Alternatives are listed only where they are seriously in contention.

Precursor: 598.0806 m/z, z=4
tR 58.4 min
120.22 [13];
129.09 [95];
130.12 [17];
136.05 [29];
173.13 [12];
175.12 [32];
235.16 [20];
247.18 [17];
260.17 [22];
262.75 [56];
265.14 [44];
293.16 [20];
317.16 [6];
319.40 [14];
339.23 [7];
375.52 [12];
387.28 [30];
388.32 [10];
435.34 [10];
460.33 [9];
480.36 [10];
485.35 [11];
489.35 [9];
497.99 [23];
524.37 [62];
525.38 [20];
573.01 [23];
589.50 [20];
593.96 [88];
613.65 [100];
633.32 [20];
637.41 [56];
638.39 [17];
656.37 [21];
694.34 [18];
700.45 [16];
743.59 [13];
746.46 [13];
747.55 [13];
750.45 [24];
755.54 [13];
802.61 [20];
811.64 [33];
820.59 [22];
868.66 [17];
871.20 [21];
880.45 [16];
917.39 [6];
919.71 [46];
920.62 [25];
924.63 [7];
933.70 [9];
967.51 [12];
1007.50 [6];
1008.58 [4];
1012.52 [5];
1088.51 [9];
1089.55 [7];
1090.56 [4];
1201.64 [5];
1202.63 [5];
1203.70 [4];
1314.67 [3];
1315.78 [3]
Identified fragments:
175.12 → y1
387.28 → y3
524.37 → y4
262.75 → y4++
637.41 → y5
319.40 → y5++
750.45 → y6
1007.50 → y8
802.61 → y13++
871.20 → y14++
919.71 → y15++
613.65 → y15+++
656.37 → y16+++
293.16 → b2
820.59 → b13++
933.70 → b15++
811.64 → b13-H2O++
924.63 → b15-H2O++
265.14 → a2
593.96 → p-H2O++++
136.05 → imm(Y)
388.32 → y3 iso1
525.38 → y4 iso1
638.39 → y5 iso1
1008.58 → y8 iso1
Top candidate: EYMKPHVRPIMQELLHIVR
How sure: high, 99%
Modified residues: none | Intensity explained: 58% | Bonds covered: 11 of 18 | Observed mass: 2388.293 Da | Order not fixed by the main ion series: E1-Y2, V7-M11, Q12-E13, I17-V18

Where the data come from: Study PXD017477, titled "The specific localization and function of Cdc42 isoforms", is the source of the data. The sample analysed here came from Homo sapiens. Experimental condition: strain: HEK; material: cell lysate; extract: GFP-Trap immunoprecipitation, on-bead trypsin/LysC digest; time: 2 days after transfection. Digestion was done with trypsin. The mass spectrometer used was Orbitrap Fusion, with HCD as the fragmentation method. Fragment masses are of low resolution, good to about 0.5 m/z.